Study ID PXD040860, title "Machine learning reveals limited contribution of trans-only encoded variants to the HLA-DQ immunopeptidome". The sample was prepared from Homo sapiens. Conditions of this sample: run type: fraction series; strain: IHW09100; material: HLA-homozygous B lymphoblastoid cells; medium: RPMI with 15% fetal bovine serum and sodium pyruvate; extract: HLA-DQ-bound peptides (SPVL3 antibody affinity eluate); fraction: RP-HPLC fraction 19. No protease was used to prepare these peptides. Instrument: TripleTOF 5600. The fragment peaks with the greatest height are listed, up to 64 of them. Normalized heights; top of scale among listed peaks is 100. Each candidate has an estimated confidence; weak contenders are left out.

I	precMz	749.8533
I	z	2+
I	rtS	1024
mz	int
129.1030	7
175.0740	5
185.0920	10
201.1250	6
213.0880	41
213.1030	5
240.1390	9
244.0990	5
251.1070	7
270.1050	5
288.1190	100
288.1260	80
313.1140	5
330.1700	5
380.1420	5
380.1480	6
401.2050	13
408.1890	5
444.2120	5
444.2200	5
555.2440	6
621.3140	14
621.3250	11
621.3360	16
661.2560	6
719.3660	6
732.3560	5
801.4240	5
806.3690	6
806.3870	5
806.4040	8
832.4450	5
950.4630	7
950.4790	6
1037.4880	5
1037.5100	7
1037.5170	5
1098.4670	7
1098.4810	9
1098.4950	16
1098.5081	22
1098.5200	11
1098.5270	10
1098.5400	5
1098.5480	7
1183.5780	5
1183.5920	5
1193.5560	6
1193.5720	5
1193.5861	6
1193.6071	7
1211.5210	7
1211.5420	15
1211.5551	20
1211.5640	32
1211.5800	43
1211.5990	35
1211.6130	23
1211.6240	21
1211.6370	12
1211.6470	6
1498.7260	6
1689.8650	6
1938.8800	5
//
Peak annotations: 175.0740 b2 | 244.0990 b3-H2O | 270.1050 y3-H2O | 288.1190 y3 | 330.1700 SLE internal | 380.1480 SYE internal | 401.2050 y4 | 444.2120 b5-H2O | 719.3660 b7 | 806.3870 b8 | 1037.4880 y9 | 1098.4950 b10 | 1183.5920 a11 | 1193.5720 b11-H2O | 1211.5800 b11
Best hit: SSSSLEKSYELPDG 0.90
Elemental formula: C63H99N15O27 | Calculated monoisotopic mass: 1497.6835 Da | Precursor error: +5.7 ppm | Share of listed intensity explained: 29% | Backbone bonds with an ion: 6 of 13 | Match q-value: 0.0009 | Neutral mass: 1497.692 Da